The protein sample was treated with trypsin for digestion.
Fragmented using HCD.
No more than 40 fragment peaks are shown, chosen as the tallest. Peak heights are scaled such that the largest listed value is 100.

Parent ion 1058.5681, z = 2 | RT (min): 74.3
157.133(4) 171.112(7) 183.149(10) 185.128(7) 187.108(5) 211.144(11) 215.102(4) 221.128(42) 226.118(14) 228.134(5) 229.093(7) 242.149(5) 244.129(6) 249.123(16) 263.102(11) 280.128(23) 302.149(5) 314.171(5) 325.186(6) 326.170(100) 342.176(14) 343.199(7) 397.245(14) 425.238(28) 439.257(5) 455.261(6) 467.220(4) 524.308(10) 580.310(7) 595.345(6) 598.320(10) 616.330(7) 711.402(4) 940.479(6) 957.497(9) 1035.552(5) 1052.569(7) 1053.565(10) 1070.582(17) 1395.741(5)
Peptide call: LAGTSSVINNLPLDVVAATFN
Assignment confidence: 0.90
Competing matches: none found
Theoretical neutral mass: 2115.1212 Da
Error: +0.2 ppm
Intensity explained: 70%
Backbone bonds with an ion: 8 of 20
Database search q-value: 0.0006
Observed mass: 2115.122 Da
Termini: one end was not made by the enzyme
Order not fixed by the main ion series: L1-A2, S5-V7, I8-N10, P12-D14, V15-T19, F20-N21
Labelled peaks: 280.128 (y2); 185.128 (b2); 242.149 (b3); 343.199 (b4); 616.330 (b7); 957.497 (b10); 1070.582 (b11); 1395.741 (b14); 263.102 (y2-NH3); 325.186 (b4-H2O); 598.320 (b7-H2O); 711.402 (b8-H2O); 940.479 (b10-NH3); 1052.569 (b11-H2O); 1053.565 (b11-NH3); 157.133 (a2); 226.118 (int(AAT-H2O)); 244.129 (int(AAT)); 314.171 (int(DVV)); 326.170 (int(PLD)); 342.176 (int(INN)); 425.238 (int(PLDV)); 439.257 (int(LPLD)); 455.261 (int(INNL)); 524.308 (int(PLDVV)); 595.345 (int(PLDVVA))